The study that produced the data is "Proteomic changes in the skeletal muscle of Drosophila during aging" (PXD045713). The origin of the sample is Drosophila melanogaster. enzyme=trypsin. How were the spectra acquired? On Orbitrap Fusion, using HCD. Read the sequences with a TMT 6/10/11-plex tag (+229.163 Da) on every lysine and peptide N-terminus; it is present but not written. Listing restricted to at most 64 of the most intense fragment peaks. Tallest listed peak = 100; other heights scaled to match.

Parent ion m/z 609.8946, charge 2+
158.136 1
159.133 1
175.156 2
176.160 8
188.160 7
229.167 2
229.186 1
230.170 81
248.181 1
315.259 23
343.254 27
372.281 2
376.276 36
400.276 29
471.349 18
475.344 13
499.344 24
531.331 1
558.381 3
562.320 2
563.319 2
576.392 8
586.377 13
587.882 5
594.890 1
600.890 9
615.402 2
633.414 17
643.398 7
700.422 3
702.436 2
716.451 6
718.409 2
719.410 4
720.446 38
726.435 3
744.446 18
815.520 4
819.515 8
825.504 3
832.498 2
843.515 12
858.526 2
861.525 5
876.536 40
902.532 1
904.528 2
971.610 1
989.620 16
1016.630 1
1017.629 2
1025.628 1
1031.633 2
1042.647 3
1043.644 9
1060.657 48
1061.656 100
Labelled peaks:
  230.170 whole tag
  315.259 a1
  343.254 b1
  372.281 a2
  376.276 y1
  400.276 b2
  471.349 a3
  475.344 y2
  499.344 b3
  558.381 y3-H2O
  576.392 y3
  586.377 b4
  600.890 parent-H2O²⁺
  615.402 y4-H2O
  633.414 y4
  643.398 b5
  702.436 y5-H2O
  716.451 a6
  720.446 y5
  726.435 b6-H2O
  744.446 b6
  815.520 a7
  819.515 y6
  825.504 b7-H2O
  843.515 b7
  858.526 y7-H2O
  876.536 y7
Interpretation: LGVSGTVK (near certain, 99%)
Monoisotopic mass: 1217.7749 Da; Error: -0.2 ppm; Share of listed intensity explained: 65%; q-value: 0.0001; Order not shown by the fragments: none